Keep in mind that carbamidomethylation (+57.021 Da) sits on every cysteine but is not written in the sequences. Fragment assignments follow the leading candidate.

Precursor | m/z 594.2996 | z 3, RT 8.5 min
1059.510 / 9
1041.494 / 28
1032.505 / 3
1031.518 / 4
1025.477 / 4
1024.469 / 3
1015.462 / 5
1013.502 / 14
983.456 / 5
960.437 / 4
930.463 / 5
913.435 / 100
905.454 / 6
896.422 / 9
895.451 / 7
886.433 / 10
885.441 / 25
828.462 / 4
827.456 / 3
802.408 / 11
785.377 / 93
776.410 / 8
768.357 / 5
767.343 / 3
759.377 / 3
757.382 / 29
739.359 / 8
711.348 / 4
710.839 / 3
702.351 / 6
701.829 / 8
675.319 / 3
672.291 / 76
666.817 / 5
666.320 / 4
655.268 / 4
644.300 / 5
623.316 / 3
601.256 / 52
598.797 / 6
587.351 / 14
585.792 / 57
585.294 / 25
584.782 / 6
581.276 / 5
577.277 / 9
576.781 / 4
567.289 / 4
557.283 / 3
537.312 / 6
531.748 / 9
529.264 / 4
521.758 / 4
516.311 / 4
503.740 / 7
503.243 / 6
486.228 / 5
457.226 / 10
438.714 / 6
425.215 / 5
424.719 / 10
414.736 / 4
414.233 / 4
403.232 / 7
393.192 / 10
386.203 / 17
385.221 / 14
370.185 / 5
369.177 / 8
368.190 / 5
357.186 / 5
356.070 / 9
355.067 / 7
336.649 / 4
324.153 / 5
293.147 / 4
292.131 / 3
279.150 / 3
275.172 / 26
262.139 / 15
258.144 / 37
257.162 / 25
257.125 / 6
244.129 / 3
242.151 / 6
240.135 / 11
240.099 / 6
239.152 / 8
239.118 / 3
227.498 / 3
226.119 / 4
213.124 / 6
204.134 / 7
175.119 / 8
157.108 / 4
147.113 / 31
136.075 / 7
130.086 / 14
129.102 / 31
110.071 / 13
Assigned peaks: y1 +K = 147.113, y2 +D = 262.139, y8 = 776.410, y9 +E = 905.454, y10^2 +H = 521.758, y12^2 +PG = 598.797, b3 +RYH = 457.226, b4 +Q = 585.294, b4^2 = 293.147, b6 +PG = 739.359, b6^2 = 370.185, b7^2 +H = 438.714, b8^2 +E = 503.243, b9^2 +G = 531.748, b10^2 +V = 581.276, b12^2 +TS = 675.319, b13^2 +A = 710.839, y1-18 = 129.102, y1-17 = 130.086, y2-18 = 244.129, y4-18 = 414.233, y8-17 = 759.377, y10-17 = 1025.477, b12-18^2 = 666.320, b12-17^2 = 666.817, b13-18^2 = 701.829, imm(H) = 110.071, imm(Y) = 136.075, b8^2+i = 503.740
ID: RYHQPGHEGVTSAVDK, probability 99%
Mods: none | Calculated mass: 1779.8652 Da | Error: +6.6 ppm | Bond coverage: 11 of 15 | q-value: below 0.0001 | Neutral mass: 1779.877 Da | Order taken from the database: R1-H3, P5-G6, T11-S12

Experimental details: Taxon: Bos taurus. Experimental condition: strain: Holstein; material: rumen epithelium. Enzymatic digestion was performed using trypsin. The instrument in this experiment was Q Exactive HF; ions were fragmented by HCD.